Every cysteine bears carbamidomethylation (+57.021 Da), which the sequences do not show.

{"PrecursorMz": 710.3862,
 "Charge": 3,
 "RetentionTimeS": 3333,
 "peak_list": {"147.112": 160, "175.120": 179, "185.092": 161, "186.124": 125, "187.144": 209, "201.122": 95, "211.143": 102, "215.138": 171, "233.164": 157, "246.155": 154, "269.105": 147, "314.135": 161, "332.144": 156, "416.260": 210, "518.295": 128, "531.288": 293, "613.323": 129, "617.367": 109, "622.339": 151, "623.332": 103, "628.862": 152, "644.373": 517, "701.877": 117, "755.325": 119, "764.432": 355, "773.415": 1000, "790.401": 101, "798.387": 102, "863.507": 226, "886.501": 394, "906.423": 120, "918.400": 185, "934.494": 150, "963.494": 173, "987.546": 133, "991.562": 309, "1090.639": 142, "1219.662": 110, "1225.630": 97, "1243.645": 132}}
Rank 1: KKIQAELEDSTIELDLQR
Match confidence: 90%
Mods: none
Formula: C91H157N25O33
Cleavages seen: 7 of 17
Measured neutral mass: 2128.137 Da
Order taken from the database: K1-S10, L16-Q17
Peak identities: y1 (175.120) | int. TI-CO (187.144) | int. TI (215.138) | y3 (416.260) | y4 (531.288) | b11-H2O 2+ (613.323) | y5 (644.373) | y6 (773.415) | y7 (886.501) | y8 (987.546) | b11-H2O (1225.630) | b11 (1243.645)

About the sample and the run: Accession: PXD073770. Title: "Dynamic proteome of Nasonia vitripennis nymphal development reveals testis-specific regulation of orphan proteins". Biological source: Nasonia vitripennis. The proteins had been digested by trypsin. Mass spectrometer used: Q Exactive HF.